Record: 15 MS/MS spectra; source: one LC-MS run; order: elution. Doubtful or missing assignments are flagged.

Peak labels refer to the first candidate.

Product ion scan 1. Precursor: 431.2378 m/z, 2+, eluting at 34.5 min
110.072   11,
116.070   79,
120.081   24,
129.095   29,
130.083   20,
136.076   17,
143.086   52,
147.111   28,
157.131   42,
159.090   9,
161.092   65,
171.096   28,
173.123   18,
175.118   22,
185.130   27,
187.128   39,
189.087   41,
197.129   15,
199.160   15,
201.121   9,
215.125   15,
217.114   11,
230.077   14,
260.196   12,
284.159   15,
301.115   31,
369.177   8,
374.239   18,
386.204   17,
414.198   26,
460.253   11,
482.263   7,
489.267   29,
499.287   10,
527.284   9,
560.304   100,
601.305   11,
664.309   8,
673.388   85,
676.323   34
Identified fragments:
147.111  y1 +K
260.196  y2 +I
374.239  y3 +N
489.267  y4 +D
560.304  y5 +A
673.388  y6 +L
189.087  b2 +ST
284.159  b3-H2O
161.092  a2
301.115  internal-ADN
414.198  internal-LADN
ID: STLADNIK
Assignment confidence: confident
Not ruled out: -

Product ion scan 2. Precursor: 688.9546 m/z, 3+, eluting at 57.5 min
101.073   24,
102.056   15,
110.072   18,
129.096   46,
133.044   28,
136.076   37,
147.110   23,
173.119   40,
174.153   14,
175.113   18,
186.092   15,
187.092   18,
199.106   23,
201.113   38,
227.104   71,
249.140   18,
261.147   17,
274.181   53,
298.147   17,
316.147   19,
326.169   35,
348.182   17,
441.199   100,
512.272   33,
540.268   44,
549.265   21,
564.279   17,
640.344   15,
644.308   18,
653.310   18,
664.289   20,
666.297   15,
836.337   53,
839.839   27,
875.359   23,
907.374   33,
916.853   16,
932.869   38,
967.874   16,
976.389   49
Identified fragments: -
ID: unassigned

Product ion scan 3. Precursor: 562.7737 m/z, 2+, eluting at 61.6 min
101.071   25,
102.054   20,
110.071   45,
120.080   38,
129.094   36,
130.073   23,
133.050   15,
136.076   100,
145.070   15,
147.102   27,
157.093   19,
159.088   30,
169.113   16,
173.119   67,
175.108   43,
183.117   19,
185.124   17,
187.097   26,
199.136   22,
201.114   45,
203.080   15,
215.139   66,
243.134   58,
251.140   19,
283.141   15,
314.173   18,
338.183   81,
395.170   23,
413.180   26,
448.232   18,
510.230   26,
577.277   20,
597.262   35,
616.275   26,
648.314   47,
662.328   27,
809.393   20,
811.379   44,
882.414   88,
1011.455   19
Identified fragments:
448.232  y3 +LC[Carbamidomethyl]R
577.277  y4 +E
648.314  y5 +A
811.379  y6 +Y
882.414  y7 +A
1011.455  y8 +E
243.134  b2 +LE
314.173  b3 +A
215.139  a2
102.054  imm(E)
136.076  imm(Y)
ID: LEAYAELC[Carbamidomethyl]R
Assignment confidence: confident
Not ruled out: -

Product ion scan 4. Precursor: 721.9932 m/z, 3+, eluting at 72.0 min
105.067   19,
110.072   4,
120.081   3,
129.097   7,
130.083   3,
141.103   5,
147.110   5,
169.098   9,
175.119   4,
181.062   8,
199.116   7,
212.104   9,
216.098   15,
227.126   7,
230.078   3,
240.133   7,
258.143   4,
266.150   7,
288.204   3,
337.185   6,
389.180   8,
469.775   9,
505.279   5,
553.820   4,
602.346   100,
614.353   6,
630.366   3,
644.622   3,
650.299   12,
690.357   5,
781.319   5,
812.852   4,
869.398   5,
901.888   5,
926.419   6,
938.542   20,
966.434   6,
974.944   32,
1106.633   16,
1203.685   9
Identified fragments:
147.110  y1 +K
614.353  y5
812.852  y13^2
869.398  y14^2 +L
926.419  y15^2 +N
974.944  y16^2 +P
650.299  y16^3
216.098  b2 +SQ
258.143  y2-NH3
966.434  y16-NH3^2
110.072  imm(H)
120.081  imm(F)
ID: SQPNLDTC[Carbamidomethyl]AFHEQPELQK with a sodium ion in place of a proton (+21.982 Da) (unlocalised)
Assignment confidence: possible
Not ruled out: -

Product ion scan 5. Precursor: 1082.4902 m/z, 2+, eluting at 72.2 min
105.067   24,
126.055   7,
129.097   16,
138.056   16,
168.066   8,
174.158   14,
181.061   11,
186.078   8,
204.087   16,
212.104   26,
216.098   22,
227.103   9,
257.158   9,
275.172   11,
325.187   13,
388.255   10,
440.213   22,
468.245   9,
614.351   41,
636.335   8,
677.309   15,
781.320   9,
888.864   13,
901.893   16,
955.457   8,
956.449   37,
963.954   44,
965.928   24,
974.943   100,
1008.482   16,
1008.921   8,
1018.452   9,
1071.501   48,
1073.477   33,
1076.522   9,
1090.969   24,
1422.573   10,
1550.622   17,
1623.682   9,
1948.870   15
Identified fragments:
275.172  y2 +QK
388.255  y3 +L
614.351  y5 +PE
1948.870  y16
974.943  y16^2
216.098  b2 +SQ
1422.573  b12
1550.622  b13 +Q
888.864  b15^2 +PE
257.158  y2-H2O
965.928  y16-H2O^2
1073.477  p-H2O^2
325.187  internal-PNL
440.213  internal-PNLD
468.245  internal-QPEL
ID: SQPNLDTC[Carbamidomethyl]AFHEQPELQK with a sodium ion in place of a proton (+21.982 Da); the site is not settled
Assignment confidence: possible
Not ruled out: -

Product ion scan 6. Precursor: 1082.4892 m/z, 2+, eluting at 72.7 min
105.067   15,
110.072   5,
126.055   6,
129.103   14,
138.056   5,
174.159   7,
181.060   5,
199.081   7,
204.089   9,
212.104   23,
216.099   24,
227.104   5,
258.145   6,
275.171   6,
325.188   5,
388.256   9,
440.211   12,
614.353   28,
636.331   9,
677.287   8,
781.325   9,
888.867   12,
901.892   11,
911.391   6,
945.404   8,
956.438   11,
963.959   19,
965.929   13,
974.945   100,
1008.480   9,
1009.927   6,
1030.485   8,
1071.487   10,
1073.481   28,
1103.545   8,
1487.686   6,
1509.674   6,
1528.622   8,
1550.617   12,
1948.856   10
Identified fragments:
275.171  y2 +QK
388.256  y3 +L
636.331  y5 +PE[Cation:Na]
1030.485  y8 +HEQ
1509.674  y12
1948.856  y16
974.945  y16^2
216.099  b2 +SQ
1528.622  b13
888.867  b15^2 +PE[Cation:Na]
945.404  b16^2 +L
129.103  y1-H2O
258.145  y2-NH3
965.929  y16-H2O^2
1073.481  p-H2O^2
212.104  internal-PN
325.188  internal-PNL
440.211  internal-PNLD
110.072  imm(H)
ID: SQPNLDTC[Carbamidomethyl]AFHEQPELQK + a sodium ion in place of a proton (+21.982 Da) (site open)
Assignment confidence: possible
Not ruled out: -

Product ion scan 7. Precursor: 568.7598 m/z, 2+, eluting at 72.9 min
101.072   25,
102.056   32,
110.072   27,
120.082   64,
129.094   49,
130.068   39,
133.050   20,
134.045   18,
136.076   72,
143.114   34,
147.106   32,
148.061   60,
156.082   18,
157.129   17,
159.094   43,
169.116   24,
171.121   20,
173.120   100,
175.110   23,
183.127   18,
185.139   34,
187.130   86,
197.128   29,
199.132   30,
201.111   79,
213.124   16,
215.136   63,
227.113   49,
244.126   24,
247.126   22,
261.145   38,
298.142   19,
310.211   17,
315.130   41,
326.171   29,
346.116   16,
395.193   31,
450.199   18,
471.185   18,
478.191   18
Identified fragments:
134.045  y1 +D
247.126  y2 +I
315.130  b3 +AEN
478.191  b4 +Y
450.199  a4
102.056  imm(E)
136.076  imm(Y)
ID: AENYPEVSID
Assignment confidence: possible
Not ruled out: -

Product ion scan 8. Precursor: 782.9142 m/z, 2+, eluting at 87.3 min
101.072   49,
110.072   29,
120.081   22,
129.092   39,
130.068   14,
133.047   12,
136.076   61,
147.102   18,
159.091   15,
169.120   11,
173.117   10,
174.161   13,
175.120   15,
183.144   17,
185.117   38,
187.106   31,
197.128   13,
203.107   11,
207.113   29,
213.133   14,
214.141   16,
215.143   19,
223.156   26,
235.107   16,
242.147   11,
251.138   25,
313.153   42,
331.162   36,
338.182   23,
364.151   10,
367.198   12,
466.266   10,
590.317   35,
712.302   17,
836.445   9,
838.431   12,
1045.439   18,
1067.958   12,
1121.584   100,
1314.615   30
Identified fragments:
590.317  y6
838.431  y8 +TF
1121.584  y11 +PSV
331.162  b3 +TTQ
313.153  b3-H2O
101.072  imm(Q)
120.081  imm(F)
ID: TTQIPSVTFPSASTK
Assignment confidence: probable
Not ruled out: -

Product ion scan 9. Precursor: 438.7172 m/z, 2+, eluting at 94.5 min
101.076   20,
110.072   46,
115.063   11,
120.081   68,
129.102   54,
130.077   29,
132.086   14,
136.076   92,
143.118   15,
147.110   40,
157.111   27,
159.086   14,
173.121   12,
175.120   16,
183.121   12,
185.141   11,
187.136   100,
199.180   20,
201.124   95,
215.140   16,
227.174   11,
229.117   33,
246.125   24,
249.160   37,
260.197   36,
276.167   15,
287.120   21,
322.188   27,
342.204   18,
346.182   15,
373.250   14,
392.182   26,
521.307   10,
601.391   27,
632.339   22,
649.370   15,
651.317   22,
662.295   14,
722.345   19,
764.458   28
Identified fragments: -
ID: no reliable match

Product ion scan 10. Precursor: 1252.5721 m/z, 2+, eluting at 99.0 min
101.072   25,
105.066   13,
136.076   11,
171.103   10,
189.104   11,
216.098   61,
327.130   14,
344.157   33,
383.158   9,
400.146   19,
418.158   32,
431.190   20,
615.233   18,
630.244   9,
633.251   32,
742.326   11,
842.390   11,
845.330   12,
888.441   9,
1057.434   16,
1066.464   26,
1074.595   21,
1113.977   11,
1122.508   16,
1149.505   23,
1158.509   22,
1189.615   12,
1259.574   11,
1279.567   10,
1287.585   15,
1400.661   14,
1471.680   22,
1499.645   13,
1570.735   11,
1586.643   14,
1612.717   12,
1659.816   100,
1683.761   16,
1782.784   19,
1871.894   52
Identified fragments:
1074.595  y10
1189.615  y11 +D
1659.816  y15
1871.894  y17 +PD
216.098  b2 +SQ
344.157  b3 +Q
431.190  b4 +S
633.251  b6 +SD
845.330  b8 +PD
1586.643  b14
1782.784  b16 +PV
1066.464  b19^2 +EGY
1158.509  b21^2 +LA
327.130  b3-NH3
615.233  b6-H2O
1057.434  b19-H2O^2
1113.977  b20-H2O^2
1149.505  b21-H2O^2
418.158  internal-QSSD
101.072  imm(Q)
136.076  imm(Y)
ID: SQQSSDPDPNC[Carbamidomethyl]VDRPVEGYLAVA
Assignment confidence: confident
Not ruled out: -

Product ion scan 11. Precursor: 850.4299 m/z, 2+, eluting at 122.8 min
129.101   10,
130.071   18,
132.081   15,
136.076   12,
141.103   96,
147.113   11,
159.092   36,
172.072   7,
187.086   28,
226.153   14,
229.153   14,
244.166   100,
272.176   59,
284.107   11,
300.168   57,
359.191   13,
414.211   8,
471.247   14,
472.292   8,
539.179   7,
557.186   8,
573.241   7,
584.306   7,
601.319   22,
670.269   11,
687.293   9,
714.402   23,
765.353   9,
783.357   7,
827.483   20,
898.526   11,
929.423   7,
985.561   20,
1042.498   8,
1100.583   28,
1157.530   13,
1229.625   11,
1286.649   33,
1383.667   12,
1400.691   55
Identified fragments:
147.113  y1 +K
244.166  y2 +P
359.191  y3 +D
601.319  y5 +EL
714.402  y6 +L
827.483  y7 +L
898.526  y8 +A
985.561  y9 +S
1100.583  y10 +D
1229.625  y11 +E
1286.649  y12 +G
1400.691  y13 +N
300.168  b2 +LW
414.211  b3 +N
129.101  y1-H2O
226.153  y2-H2O
1383.667  y13-NH3
272.176  a2
172.072  internal-NG
471.247  internal-LELD
159.092  imm(W)
ID: LWNGEDSALLELDPK
Assignment confidence: confident
Not ruled out: -

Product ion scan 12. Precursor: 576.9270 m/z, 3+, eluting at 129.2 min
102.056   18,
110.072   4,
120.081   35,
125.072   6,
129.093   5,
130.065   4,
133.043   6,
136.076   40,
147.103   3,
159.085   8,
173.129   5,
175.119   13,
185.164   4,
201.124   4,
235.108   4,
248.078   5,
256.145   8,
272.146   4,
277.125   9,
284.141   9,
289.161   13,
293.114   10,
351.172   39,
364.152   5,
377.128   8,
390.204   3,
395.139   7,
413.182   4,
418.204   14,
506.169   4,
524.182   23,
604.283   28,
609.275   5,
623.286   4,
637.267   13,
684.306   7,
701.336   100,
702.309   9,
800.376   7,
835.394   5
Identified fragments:
175.119  y1 +R
289.161  y2 +N
418.204  y3 +E
604.283  y4 +W
701.336  y5 +P
351.172  y5^2
395.139  b3 +C[Carbamidomethyl]SF
524.182  b4 +E
637.267  b5 +I
684.306  y5-NH3
377.128  b3-H2O
506.169  b4-H2O
133.043  a1
235.108  internal-SF
256.145  internal-PW-CO
284.141  internal-PW
293.114  internal-YE
364.152  internal-SFE
390.204  internal-FEI
413.182  internal-PWE
102.056  imm(E)
120.081  imm(F)
136.076  imm(Y)
ID: C[Carbamidomethyl]SFEIYEVPWENR
Assignment confidence: confident
Not ruled out: -

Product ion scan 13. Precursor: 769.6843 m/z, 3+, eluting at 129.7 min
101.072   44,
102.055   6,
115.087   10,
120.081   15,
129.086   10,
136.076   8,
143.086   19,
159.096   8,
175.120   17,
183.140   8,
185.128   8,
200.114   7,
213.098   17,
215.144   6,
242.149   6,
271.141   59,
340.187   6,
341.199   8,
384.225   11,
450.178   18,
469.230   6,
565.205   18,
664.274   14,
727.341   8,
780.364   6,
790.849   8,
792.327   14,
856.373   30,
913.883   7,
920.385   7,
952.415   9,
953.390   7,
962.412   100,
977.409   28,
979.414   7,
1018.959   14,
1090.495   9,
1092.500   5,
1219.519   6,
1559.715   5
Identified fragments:
175.120  y1 +R
450.178  y3 +C[Carbamidomethyl]D
565.205  y4 +D
664.274  y5 +V
792.327  y6 +Q
920.385  y7 +Q
977.409  y8 +G
1090.495  y9 +L
1219.519  y10 +E
790.849  y13^2 +PLE[Cation:Na]
856.373  y14^2 +M
913.883  y15^2 +D
962.412  y16^2 +P
1018.959  y17^2 +L
271.141  b3 +AAQ
384.225  b4 +L
727.341  b7 +PDM
953.390  y16-H2O^2
115.087  a2
242.149  internal-QL
101.072  imm(Q)
102.055  imm(E)
ID: AAQLPDMPLEELGQQVDC[Carbamidomethyl]DR with a sodium ion in place of a proton (+21.982 Da) (unlocalised)
Assignment confidence: probable
Not ruled out: -

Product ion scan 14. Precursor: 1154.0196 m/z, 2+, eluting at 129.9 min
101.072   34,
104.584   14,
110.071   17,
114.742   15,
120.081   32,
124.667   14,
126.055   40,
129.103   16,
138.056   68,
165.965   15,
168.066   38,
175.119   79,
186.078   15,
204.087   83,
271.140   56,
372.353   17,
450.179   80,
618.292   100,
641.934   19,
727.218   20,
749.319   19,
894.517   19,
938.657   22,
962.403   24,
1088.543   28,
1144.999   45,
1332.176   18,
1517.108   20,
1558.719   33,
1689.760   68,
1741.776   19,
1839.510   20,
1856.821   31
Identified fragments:
175.119  y1 +R
450.179  y3 +C[Carbamidomethyl]D
1558.719  y13
1689.760  y14 +M
962.403  y16^2 +PD[Cation:Na]
271.140  b3 +AAQ
618.292  b6 +LPD[Cation:Na]
749.319  b7 +M
1144.999  p-H2O^2
101.072  imm(Q)
ID: AAQLPDMPLEELGQQVDC[Carbamidomethyl]DR with a sodium ion in place of a proton (+21.982 Da) (unlocalised)
Assignment confidence: possible
Not ruled out: -

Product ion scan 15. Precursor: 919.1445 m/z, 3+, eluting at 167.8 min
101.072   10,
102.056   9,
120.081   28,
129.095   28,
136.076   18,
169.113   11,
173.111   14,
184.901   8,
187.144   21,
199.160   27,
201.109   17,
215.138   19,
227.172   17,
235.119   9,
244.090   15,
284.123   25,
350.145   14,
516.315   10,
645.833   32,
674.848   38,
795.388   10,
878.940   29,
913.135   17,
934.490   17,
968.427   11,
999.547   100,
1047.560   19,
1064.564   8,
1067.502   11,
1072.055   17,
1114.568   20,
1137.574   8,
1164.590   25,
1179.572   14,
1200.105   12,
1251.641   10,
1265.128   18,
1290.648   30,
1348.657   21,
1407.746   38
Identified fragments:
516.315  y4
999.547  y9
1114.568  y10 +D
1251.641  y11 +H
674.848  y12^2 +P
1072.055  y19^2
1265.128  y22^2 +EQE
227.172  b2 +LL
968.427  b8
1067.502  b9 +V
1407.746  b12 +IVK
878.940  b15^2 +PHD
913.135  p-H2O^3
235.119  internal-PH
284.123  internal-DPA
350.145  internal-PHD
101.072  imm(Q)
102.056  imm(E)
120.081  imm(F)
ID: LLEQEFADVIVKPHDPATVDEVLR, carrying a sodium ion in place of a proton (+21.982 Da) at an undetermined site
Assignment confidence: possible
Not ruled out: -

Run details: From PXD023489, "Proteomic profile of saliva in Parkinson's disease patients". Source organism: Homo sapiens. Sample conditions: material: saliva. The proteins had been digested by trypsin. Data acquired on Q Exactive.